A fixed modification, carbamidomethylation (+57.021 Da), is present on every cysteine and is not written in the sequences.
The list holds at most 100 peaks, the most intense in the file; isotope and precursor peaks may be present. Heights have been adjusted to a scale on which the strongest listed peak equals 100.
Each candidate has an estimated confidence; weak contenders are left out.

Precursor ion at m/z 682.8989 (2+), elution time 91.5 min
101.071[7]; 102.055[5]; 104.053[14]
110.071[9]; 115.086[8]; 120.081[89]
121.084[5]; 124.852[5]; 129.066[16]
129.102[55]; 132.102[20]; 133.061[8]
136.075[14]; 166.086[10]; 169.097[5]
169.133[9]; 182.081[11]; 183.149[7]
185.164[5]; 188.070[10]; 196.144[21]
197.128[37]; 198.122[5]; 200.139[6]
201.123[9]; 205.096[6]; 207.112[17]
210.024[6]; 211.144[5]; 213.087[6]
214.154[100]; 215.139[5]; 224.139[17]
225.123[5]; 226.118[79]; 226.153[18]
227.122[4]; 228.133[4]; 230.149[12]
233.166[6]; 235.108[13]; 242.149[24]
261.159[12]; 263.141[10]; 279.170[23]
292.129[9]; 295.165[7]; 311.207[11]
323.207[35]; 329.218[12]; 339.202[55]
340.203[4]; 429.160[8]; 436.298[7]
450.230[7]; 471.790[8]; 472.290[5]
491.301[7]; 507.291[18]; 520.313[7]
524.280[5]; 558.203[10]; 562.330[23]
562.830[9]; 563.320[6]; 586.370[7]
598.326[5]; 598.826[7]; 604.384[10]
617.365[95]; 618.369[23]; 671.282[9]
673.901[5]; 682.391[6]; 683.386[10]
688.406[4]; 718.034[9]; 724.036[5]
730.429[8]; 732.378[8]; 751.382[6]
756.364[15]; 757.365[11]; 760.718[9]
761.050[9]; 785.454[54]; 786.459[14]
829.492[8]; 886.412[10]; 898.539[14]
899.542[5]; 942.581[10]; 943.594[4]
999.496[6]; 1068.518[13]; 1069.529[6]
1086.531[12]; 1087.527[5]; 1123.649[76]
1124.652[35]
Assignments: 182.081 -> y1 +Y | 295.165 -> y2 +I | 520.313 -> y4 +PK | 617.365 -> y5 +P | 688.406 -> y6 +A | 785.454 -> y7 +P | 898.539 -> y8 +L | 1123.649 -> y10 +PQ | 562.330 -> y10(2+) | 242.149 -> b2 +QI | 339.202 -> b3 +P | 224.139 -> b2-H2O | 225.123 -> b2-NH3 | 450.230 -> b4-NH3 | 563.320 -> b5-NH3 | 730.429 -> b7-H2O | 101.071 -> a1 | 214.154 -> a2 | 311.207 -> a3 | 673.901 -> precursor-H2O(2+) | 323.207 -> int PPK | 491.301 -> int PAPPK | 507.291 -> int PQLPA | 604.384 -> int PAPPKI | 136.075 -> Y immonium | 340.203 -> b3 M+1 | 562.830 -> y10(2+) M+1 | 618.369 -> y5 M+1 | 786.459 -> y7 M+1 | 899.542 -> y8 M+1 | 1124.652 -> y10 M+1
Peptide: QIPQLPAPPKIY
Match confidence: 0.99
Runners-up: -
Mods: none | Chemical formula: C66H105N15O16 | Error: -2.3 ppm | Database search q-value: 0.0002 | Taxon: Homo sapiens | Order taken from the database: Q1-I2, P9-K10

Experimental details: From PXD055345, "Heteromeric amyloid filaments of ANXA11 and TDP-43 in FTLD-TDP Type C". The sample was taken from Homo sapiens. Recorded for this sample: material: prefrontal cortex, sarkosyl-insoluble filament extract; clinical group: FTLD-TDP type C; extract: sarkosyl-insoluble, chymotrypsin digest; fraction: 2. Protein cleavage by chymotrypsin. Recorded with HCD fragmentation (instrument: Q Exactive Plus).